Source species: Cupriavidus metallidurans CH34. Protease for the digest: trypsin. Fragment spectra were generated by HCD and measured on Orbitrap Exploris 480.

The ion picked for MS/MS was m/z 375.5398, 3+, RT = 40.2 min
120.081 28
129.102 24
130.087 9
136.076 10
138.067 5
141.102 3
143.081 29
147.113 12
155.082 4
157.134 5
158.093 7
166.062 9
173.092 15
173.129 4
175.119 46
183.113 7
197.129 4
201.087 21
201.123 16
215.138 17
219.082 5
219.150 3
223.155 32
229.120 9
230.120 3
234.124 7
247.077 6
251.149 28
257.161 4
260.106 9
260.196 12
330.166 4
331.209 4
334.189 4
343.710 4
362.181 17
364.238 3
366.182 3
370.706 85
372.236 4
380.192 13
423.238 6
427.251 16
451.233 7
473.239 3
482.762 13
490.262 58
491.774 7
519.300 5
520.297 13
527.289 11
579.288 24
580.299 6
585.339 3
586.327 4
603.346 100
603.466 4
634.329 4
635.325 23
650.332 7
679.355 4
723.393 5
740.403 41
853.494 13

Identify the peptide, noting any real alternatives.
AAELHIN(deam)TVR (90%)

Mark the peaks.
y1 (175.119), y4 (490.262), y5 (603.346), y6 (740.403), y6^2+ (370.706), y7 (853.494), y7^2+ (427.251), y8^2+ (491.774), y9^2+ (527.289), b2 (143.081), y1-17 (158.093), y2-17 (257.161), y4-17 (473.239), y5-18 (585.339), y5-17 (586.327), y8-18^2+ (482.762), AE-28 internal (173.092), TV-28 internal (173.129), TV-18 internal (183.113), AE internal (201.087), TV internal (201.123), LH-28 internal (223.155), IN(deam) internal (229.120), LH internal (251.149), IN(deam)T internal (330.166), ELH-18 internal (362.181), ELH internal (380.192), AELH internal (451.233)

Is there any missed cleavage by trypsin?
No.

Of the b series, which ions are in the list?
b2.